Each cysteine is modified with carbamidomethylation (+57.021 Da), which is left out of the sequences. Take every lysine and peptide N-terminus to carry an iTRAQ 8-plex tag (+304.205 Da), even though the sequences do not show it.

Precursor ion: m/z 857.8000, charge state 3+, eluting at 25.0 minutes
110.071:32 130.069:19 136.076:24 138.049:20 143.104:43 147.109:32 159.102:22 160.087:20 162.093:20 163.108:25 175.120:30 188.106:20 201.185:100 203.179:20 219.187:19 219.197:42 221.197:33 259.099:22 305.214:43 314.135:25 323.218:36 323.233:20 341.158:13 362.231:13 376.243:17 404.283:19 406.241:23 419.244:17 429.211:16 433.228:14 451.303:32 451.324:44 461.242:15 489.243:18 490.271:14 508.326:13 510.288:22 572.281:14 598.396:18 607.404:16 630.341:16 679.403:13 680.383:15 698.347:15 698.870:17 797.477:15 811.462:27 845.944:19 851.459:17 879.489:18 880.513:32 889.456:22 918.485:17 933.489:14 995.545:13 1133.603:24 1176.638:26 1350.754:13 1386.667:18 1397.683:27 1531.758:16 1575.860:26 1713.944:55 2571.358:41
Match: GSITDRIEISAQN[Deamidated]SWVGK with an M+1 precursor
Certainty: 0.70
What each peak is: 362.231 b1, 451.324 y1, 508.326 y2, 607.404 y3, 680.383 b10-NH3^2, 845.944 b13^2, 851.459 parent-H2O^3, 880.513 y5, 889.456 b14^2, 995.545 y6, 1176.638 b8, 1575.860 b12

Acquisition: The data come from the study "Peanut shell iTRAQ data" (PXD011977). The sample comes from Arachis hypogaea. Sample conditions: run type: fraction series; material: shell; extract: high-pH reversed-phase peptide fraction; itraq channels: mixed treatment conditions. Protease: trypsin. For these measurements the instrument was TripleTOF 5600.